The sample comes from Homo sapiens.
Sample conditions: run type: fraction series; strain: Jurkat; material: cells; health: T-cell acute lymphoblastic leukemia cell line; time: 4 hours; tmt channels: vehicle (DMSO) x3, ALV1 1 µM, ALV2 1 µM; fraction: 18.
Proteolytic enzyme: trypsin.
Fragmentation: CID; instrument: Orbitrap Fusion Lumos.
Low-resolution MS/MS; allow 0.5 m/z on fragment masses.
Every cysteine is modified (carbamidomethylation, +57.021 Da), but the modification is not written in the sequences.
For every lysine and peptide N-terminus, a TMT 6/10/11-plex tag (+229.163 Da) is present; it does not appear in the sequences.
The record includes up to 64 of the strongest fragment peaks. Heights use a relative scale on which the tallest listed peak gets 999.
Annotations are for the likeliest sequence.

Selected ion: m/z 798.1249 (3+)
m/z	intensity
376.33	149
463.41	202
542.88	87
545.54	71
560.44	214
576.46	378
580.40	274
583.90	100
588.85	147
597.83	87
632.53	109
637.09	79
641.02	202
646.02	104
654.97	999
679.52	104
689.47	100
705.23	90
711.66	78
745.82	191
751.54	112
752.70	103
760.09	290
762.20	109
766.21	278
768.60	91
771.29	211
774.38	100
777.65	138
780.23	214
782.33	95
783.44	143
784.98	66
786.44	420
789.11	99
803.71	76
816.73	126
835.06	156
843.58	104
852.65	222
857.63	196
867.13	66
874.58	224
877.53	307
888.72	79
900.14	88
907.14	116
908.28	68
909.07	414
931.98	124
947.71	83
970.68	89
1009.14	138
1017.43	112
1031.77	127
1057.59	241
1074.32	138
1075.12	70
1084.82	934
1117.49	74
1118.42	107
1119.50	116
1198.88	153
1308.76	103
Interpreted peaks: 376.33 [y1], 463.41 [y2], 576.46 [y3], 689.47 [y4], 803.71 [y5], 874.58 [y6], 1084.82 [y8], 1198.88 [y9], 947.71 [y16(2+)], 1031.77 [y18(2+)], 768.60 [b6], 1057.59 [b9], 597.83 [b10(2+)], 1308.76 [b11], 654.97 [b11(2+)], 760.09 [b13(2+)], 852.65 [b15(2+)], 909.07 [b16(2+)], 1009.14 [b18(2+)], 857.63 [y6-NH3], 588.85 [b10-H2O(2+)], 646.02 [b11-H2O(2+)], 786.44 [b14-H2O(2+)], 843.58 [b15-H2O(2+)], 900.14 [b16-H2O(2+)], 970.68 [b8 or y7-NH3]
First choice: TPAPATTTSHNPLANILSK
ID confidence: 0.99
Theoretical neutral mass: 2391.3528 Da
Bond coverage: 12 of 18
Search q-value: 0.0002
Organism: Homo sapiens
Neutral mass: 2391.353 Da